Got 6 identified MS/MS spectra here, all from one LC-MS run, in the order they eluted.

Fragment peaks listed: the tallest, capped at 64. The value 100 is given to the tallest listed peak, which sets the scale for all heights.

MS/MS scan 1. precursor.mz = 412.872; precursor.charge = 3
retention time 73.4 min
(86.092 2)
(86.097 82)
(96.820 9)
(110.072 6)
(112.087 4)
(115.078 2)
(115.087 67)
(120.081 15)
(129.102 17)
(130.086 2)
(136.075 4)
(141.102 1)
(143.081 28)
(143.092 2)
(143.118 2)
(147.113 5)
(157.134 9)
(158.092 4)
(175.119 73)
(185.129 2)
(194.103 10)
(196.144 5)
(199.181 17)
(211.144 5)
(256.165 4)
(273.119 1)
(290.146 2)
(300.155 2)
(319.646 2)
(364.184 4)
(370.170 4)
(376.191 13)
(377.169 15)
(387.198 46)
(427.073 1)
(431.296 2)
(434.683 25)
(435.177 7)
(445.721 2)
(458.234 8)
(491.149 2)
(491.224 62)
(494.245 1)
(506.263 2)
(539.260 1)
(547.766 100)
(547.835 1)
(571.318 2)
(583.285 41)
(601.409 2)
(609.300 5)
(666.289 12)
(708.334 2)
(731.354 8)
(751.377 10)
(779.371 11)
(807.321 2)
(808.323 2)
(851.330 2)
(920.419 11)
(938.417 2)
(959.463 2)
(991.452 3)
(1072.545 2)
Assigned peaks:
ion	m/z
y_1 +R	175.12
y_2 +D	290.15
y_3 +P	387.20
y_3 2+	194.10
y_4 +A	458.23
y_5 +L	571.32
y_6 +C[Carbamidomethyl]	731.35
y_7 2+ +D[Cation:Na]	434.68
y_8 2+ +I	491.22
y_9 2+ +L	547.77
y_10 2+ +A	583.29
b_2 +AA	143.08
b_3 +L	256.17
b_5 +ID[Cation:Na]	506.26
b_6 +C[Carbamidomethyl]	666.29
b_7 +L	779.37
y_1-NH3	158.09
y_2-NH3	273.12
y_3-NH3	370.17
y_7-NH3	851.33
a_2	115.09
a_7	751.38
internal AL-CO	157.13
internal AL	185.13
internal LID[Cation:Na]	364.18
imm. L/I	86.10
imm. R-NH3	112.09
Call: AALIDC[Carbamidomethyl]LAPDR and a sodium ion in place of a proton (+21.982 Da), position not fixed by the fragments
How sure: high
Measured neutral mass: 1235.594 Da

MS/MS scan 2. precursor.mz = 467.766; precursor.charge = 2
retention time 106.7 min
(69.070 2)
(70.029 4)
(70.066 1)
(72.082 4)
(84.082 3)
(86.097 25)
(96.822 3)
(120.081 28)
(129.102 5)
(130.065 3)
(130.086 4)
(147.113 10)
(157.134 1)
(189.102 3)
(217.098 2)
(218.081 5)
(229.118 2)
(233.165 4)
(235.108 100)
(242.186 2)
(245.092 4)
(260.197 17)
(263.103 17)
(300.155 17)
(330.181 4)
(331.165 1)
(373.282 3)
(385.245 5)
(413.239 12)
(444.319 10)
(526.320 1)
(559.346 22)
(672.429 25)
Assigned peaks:
ion	m/z
y_1 +K	147.11
y_2 +I	260.20
y_3 +I	373.28
y_4 +A	444.32
y_5 +D	559.35
y_6 +I	672.43
b_2 +N[Deamidated]F	263.10
y_1-H2O	129.10
y_1-NH3	130.09
y_2-H2O	242.19
b_2-H2O	245.09
a_2	235.11
internal ID	229.12
internal IDA	300.16
internal IDAI	413.24
imm. K-NH3	84.08
imm. L/I	86.10
imm. F	120.08
Call: N[Deamidated]FIDAIIK
How sure: very high
Calculated monoisotopic mass: 933.5171 Da | Bond coverage: 6 of 7 | Measured neutral mass: 933.517 Da

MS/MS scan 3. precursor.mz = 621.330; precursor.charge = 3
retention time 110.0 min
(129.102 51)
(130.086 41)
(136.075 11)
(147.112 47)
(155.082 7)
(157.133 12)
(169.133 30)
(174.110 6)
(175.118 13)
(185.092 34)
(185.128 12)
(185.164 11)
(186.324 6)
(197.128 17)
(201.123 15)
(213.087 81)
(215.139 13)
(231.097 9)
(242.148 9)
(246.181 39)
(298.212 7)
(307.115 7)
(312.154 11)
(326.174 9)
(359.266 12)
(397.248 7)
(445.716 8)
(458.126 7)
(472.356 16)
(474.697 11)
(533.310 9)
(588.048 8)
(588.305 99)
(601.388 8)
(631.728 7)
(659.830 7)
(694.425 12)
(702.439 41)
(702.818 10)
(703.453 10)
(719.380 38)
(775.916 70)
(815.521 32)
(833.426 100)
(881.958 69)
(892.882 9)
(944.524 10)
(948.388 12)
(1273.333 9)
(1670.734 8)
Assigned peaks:
ion	m/z
y_1 +K	147.11
y_2 +V	246.18
y_3 +L	359.27
y_4 +I	472.36
y_5 +E	601.39
y_6 +T	702.44
y_7 +I	815.52
y_9 2+ +VE[Cation:Na]	533.31
y_13 2+	719.38
y_14 2+ +I	775.92
y_15 2+ +D	833.43
y_16 2+ +P	881.96
y_16 3+	588.31
b_2 +VP	197.13
b_3 +D	312.15
y_1-H2O	129.10
y_1-NH3	130.09
a_2	169.13
internal PD-CO	185.09
internal PD	213.09
internal IT	215.14
internal TE	231.10
internal IGA	242.15
Call: VPDIGADEVEITEILVK and a sodium ion in place of a proton (+21.982 Da), position not fixed by the fragments
How sure: high
Measured neutral mass: 1860.968 Da

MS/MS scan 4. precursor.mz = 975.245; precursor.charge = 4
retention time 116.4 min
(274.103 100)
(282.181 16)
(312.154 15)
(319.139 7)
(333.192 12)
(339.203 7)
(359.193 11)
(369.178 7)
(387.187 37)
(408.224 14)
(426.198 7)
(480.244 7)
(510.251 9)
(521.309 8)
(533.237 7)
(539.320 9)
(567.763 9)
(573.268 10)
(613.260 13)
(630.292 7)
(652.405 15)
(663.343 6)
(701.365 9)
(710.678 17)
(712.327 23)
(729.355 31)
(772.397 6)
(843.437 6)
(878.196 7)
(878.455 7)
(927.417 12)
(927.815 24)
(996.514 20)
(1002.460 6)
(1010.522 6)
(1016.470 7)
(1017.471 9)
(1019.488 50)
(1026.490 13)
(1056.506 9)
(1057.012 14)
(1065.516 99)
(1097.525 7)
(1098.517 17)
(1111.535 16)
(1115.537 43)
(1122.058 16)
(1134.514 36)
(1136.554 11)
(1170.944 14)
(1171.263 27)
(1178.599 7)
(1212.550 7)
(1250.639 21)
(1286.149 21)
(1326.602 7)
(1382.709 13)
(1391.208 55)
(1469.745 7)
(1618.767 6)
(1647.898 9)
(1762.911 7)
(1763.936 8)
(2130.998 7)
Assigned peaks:
ion	m/z
y_2 +WK	333.19
y_8	1019.49
y_8 2+	510.25
y_9 +N[Deamidated]	1134.51
y_9 2+	567.76
y_13	1618.77
y_17 2+	1065.52
y_17 3+	710.68
y_18 2+ +I	1122.06
y_19 2+ +L	1178.60
y_21 2+ +GS	1250.64
y_22 2+ +A	1286.15
y_24 2+ +PL	1391.21
y_24 3+	927.82
b_3 +SGE	274.10
b_4 +L	387.19
b_10	1016.47
b_11 +V	1115.54
y_4-H2O	573.27
y_8-NH3	1002.46
y_17-H2O 2+	1056.51
y_17-NH3 2+	1057.01
y_24-NH3 2+	1382.71
b_4-H2O	369.18
b_11-H2O	1097.53
b_11-NH3	1098.52
a_4	359.19
internal PLA	282.18
internal PVD	312.15
internal NFG	319.14
internal PLAG	339.20
internal PVDN	426.20
internal PLAGSL	539.32
internal PVDNFG	630.29
b_10 iso1	1017.47
Call: SGELPVDNFGVPLAGSLIPWIDKQLDN[Deamidated]GQSREEWK selected as M+2
How sure: high
Calculated monoisotopic mass: 3894.9428 Da | Bond coverage: 13 of 34 | Measured neutral mass: 3896.951 Da (M+2 peak)

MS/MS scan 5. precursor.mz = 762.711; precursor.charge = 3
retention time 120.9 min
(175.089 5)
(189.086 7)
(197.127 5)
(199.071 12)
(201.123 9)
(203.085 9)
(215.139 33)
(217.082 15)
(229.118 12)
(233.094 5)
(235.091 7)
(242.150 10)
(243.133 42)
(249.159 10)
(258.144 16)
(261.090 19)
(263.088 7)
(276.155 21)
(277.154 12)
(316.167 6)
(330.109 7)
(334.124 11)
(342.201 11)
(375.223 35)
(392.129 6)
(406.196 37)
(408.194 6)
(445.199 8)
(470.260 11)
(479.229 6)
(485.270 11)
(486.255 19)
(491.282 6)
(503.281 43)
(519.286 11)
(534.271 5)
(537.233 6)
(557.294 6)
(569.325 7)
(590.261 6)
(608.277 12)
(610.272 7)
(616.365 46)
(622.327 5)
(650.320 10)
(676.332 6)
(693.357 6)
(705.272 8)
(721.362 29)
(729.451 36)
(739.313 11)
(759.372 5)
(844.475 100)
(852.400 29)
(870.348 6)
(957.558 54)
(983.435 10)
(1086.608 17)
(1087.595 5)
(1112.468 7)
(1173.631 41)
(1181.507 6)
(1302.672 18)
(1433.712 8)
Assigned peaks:
ion	m/z
y_2 +EK	276.16
y_3 +V	375.22
y_4 +Q	503.28
y_5 +L	616.37
y_6 +L	729.45
y_7 +D	844.48
y_8 +I	957.56
y_9 +E	1086.61
y_10 +S	1173.63
y_11 +E	1302.67
y_12 +M	1433.71
b_2 +LE	243.13
b_3 +Y	406.20
b_5 +LM	650.32
b_6 +A	721.36
b_7 +M	852.40
b_8 +M	983.44
y_2-H2O	258.14
y_4-H2O	485.27
y_4-NH3	486.26
b_10-H2O	1181.51
a_2	215.14
a_5	622.33
a_6	693.36
internal MA-CO	175.09
internal ES-CO	189.09
internal ES-H2O	199.07
internal ID-CO	201.12
internal MA	203.09
internal ES	217.08
internal ID	229.12
internal ME-CO	233.09
internal MM-CO	235.09
internal LQ	242.15
internal YL-CO	249.16
internal ME	261.09
internal MM	263.09
internal YL	277.15
internal LMA	316.17
internal MAM	334.12
internal IDL	342.20
internal MME	392.13
internal YLM	408.19
internal DLLQ	470.26
internal YLMA	479.23
internal EYLM	537.23
Call: LEYLMAMMESEIDLLQVEK selected as M+1
How sure: very high
Calculated monoisotopic mass: 2284.1041 Da | Bond coverage: 15 of 18 | Measured neutral mass: 2285.111 Da (M+1 peak)

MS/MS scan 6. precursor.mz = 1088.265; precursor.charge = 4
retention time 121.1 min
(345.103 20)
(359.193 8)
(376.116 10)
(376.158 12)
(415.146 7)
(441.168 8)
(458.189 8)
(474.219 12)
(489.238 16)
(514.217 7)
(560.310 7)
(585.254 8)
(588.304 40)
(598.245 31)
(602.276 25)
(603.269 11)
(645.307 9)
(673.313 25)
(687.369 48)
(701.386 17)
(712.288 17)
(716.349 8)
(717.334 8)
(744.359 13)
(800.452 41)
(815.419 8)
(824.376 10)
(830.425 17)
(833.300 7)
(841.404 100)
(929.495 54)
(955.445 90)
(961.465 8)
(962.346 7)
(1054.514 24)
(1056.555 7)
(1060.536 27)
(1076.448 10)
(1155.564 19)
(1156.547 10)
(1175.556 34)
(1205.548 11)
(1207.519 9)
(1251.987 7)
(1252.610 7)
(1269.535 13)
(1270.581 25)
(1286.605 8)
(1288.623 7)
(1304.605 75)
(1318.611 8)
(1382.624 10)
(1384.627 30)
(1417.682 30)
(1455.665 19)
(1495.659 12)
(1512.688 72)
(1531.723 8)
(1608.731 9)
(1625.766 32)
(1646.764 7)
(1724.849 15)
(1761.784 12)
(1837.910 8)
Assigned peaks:
ion	m/z
y_3 +DPK	359.19
y_4 +D	474.22
y_5 +Q	602.28
y_6 +A	673.31
y_7 +A	744.36
y_8 +P	841.40
y_9 +N	955.45
y_10 +V	1054.51
y_11 +T	1155.56
y_12 +D	1270.58
y_13 +N	1384.63
y_14 +A	1455.67
y_15 +G	1512.69
y_16 +I	1625.77
y_17 +V	1724.85
y_18 +L	1837.91
b_5	588.30
b_6 +V	687.37
b_7 +L	800.45
b_8 +E	929.50
b_9 +M	1060.54
b_10 +D	1175.56
b_11 +E	1304.61
b_12 +I	1417.68
b_13 +N	1531.72
b_14 +D	1646.76
b_15 +D	1761.78
y_5-NH3	585.25
y_8-NH3	824.38
y_15-NH3	1495.66
y_16-NH3	1608.73
b_11-H2O	1286.61
a_5	560.31
internal NDD	345.10
internal EMD	376.12
internal INDD	458.19
internal PAAQDD	598.25
internal PYDIVL	701.39
Call: VPYDIVLEMDEINDDFADTDTVLVIGANDTVNPAAQDDPK selected as M+2
How sure: very high
Calculated monoisotopic mass: 4347.0264 Da | Bond coverage: 27 of 39 | Measured neutral mass: 4349.031 Da (M+2 peak)

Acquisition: Taxonomy: Escherichia coli. Digestion protease: trypsin. The measurements used Q Exactive Plus as the mass spectrometer and HCD for fragmentation.